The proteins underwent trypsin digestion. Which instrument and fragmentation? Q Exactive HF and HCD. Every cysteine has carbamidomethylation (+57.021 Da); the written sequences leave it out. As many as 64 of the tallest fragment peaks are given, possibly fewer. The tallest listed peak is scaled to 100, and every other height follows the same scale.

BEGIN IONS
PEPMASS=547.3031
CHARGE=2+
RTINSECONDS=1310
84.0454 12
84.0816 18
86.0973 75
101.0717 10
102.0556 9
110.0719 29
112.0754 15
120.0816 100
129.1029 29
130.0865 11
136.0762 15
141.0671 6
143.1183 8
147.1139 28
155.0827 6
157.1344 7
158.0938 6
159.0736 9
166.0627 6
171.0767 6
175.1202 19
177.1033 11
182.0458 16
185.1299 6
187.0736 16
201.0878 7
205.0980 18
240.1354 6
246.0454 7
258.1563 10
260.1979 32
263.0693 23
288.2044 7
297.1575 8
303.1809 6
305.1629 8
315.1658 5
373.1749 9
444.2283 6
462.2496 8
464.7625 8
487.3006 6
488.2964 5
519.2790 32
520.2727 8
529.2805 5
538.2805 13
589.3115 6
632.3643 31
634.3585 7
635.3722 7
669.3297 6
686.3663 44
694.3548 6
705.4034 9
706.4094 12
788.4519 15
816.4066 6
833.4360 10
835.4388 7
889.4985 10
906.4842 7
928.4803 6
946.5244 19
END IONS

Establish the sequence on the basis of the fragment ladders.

Precursor m/z 547.3031, charge 2+, neutral mass 1092.592 Da.

y ions read from the C-terminal end; the starting point is water plus a proton (19.018):
y1 147.1139: +128.0961 = K
y2 260.1979: +113.0840 = L/I
y? 519.2790: +259.0811 = possibly C(+57.02) + V, or M + Q (order not shown)
y? 632.3643: +113.0853 = L/I
y? 788.4519: +156.0876 = possibly R, or G + V (order not shown)
y? 889.4985: +101.0466 = T
y? 946.5244: +57.0259 = G
Last y ion to MH+: 147.07 = F

These singly charged ions give only part of the sequence: FGT(156.0876 Da)L(259.0811 Da)LK. Read L as L or I.

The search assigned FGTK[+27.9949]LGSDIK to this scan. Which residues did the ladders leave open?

Gap 156.0876 -> K[+27.9949] (156.090)
Gap 259.0811 -> GSD (259.080)
Total: 1092.582 Da calculated, 1092.592 Da from the precursor.

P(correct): 90%
Assigned peaks: y(1) = 147.1139, y(2) = 260.1979, y(5) = 519.2790, y(6) = 632.3643, y(7) = 788.4519, y(8) = 889.4985, y(9) = 946.5244, b(2) = 205.0980, y(1)-H2O = 129.1029, y(1)-NH3 = 130.0865, y(9)-H2O++ = 464.7625, b(4)-H2O = 444.2283, a(2) = 177.1033, int GTK[+27.9949]-H2O = 297.1575, int GTK[+27.9949] = 315.1658, int LGSD = 373.1749, imm K-NH3 = 84.0816, imm L/I = 86.0973, imm F = 120.0816